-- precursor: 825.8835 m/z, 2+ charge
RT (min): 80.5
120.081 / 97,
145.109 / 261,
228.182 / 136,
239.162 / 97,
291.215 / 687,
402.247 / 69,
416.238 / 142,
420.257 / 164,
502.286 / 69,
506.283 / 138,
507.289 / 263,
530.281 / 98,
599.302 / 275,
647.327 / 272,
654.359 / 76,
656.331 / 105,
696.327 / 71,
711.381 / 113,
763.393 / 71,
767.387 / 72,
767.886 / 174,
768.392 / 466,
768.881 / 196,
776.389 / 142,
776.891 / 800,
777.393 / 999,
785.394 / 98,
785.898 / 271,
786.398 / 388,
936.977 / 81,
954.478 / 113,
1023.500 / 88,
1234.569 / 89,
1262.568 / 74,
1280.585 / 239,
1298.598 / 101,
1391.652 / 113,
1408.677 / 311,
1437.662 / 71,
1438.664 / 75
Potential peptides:
* (+144.10)-DRNS(+79.97)WGGFSEK(+144.10): confident, 99%
Elemental formula: C63[13C]6H104N19[15N]2O24P
Calculated monoisotopic mass: 1649.7443 Da
Error: +5.0 ppm
Cleavages seen: 8 of 10
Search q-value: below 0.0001
From protein: Atlastin-1 (Atl1, Q8BH66)
Residues: 7-17
Taxon: Mus musculus
Measured neutral mass: 1649.752 Da
Order not fixed by the main ion series: D1-R2, W5-G6
Labelled peaks: 291.215 y1 | 420.257 y2 | 507.289 y3 | 654.359 y4 | 711.381 y5 | 954.478 y7 | 416.238 b2 | 530.281 b3 | 402.247 y2-18 | 1023.500 y8-98 | 647.327 y10-98^2 | 599.302 b4-98 | 1262.568 b10-98 | 502.286 a3 | 776.891 precursor-98^2 | 120.081 immonium F | 145.109 cleaved tag | 777.393 precursor-98^2 13C

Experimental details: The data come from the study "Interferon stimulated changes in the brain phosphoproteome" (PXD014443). organism=Mus musculus. Sample conditions: material: primary astrocytes; extract: singly phosphorylated peptides; fraction: 2. Digestion of the proteins employed trypsin. These spectra were measured on Q Exactive.